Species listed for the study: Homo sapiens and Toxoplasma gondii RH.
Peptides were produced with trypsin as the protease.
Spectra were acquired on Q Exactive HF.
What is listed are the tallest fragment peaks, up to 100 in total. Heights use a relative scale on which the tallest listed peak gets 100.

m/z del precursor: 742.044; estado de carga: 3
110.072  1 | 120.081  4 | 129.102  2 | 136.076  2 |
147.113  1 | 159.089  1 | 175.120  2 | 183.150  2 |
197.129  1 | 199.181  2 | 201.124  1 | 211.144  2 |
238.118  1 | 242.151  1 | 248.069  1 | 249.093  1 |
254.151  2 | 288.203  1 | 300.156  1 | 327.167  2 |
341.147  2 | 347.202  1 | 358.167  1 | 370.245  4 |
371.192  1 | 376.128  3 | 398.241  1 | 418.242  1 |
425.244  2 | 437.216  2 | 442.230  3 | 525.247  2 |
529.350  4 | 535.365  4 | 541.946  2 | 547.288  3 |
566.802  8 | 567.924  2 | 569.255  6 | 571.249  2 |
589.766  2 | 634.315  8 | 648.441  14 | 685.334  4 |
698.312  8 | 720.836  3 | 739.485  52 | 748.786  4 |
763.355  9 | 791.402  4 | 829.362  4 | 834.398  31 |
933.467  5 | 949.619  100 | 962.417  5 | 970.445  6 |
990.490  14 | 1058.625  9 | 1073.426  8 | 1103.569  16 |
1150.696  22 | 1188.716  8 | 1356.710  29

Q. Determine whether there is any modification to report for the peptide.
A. Yes: carbamidomethylation on C2.

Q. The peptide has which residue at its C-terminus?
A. Arginine (R).

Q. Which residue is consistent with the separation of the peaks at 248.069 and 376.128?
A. Between the peaks lies a gap of 128.059, matching glutamine (Q), for which the residue mass is 128.059.

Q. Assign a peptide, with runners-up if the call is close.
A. SC(cam)QPQDLDEMAPLPLLQLR [confident]

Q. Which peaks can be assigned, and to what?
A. 175.120 -> y1, 248.069 -> b2, 288.203 -> y2, 341.147 -> int PQD, 370.245 -> y6++, 376.128 -> b3, 529.350 -> y4, 569.255 -> int PQDLD, 739.485 -> y6, 829.362 -> b7, 949.619 -> y8, 1073.426 -> b9

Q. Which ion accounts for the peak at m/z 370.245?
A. Peak m/z 370.245 -> y6++: the last 6 residues (PLLQLR), charge 2+.

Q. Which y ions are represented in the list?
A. y1, y2, y4, y6 and y8.